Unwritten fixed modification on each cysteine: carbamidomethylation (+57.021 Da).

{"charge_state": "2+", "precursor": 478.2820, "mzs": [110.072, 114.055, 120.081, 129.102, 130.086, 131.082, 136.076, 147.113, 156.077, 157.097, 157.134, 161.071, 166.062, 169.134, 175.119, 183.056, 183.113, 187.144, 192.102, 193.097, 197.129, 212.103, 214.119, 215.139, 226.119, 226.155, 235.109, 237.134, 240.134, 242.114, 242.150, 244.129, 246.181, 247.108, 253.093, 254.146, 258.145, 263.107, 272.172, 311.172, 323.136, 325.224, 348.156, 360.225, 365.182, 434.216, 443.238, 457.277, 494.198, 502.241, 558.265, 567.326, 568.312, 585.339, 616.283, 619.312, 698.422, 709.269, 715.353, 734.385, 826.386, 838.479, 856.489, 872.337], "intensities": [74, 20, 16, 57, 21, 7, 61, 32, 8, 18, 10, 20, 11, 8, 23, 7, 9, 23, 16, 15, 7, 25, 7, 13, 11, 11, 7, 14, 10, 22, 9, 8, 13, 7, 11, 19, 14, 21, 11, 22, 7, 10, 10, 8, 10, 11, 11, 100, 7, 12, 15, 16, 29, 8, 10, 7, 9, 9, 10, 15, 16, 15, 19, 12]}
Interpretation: VGTLQPNVK (prob. 99%)
Molecular formula: C42H74N12O13
Theoretical neutral mass: 954.5498 Da
Mass error: -0.4 ppm
Explained intensity: 34%
Bond coverage: 8 of 8
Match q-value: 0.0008
Protein's organism: Spodoptera frugiperda
Order not fixed by the main ion series: none
Explained peaks: {"129.102": "a(2)", "130.086": "y(1)-NH3", "147.113": "y(1)", "157.097": "b(2)", "240.134": "b(3)-H2O", "246.181": "y(2)", "258.145": "b(3)", "311.172": "PNV internal", "360.225": "y(3)", "457.277": "y(4)", "568.312": "y(5)-NH3", "585.339": "y(5)", "698.422": "y(6)", "838.479": "y(8)-H2O", "856.489": "y(8)"}

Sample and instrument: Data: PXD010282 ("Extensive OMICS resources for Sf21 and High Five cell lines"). Species in the dataset: Spodoptera frugiperda and Trichoplusia ni. Conditions of this sample: strain: Sf21; material: cells; extract: tryptic peptides, high pH reversed-phase prefractionated; method: MaxQuant Andromeda peak list, HCD FTMS. Digestion enzyme: trypsin. Where isotope peaks gave a fragment's charge, it was converted to its singly charged m/z.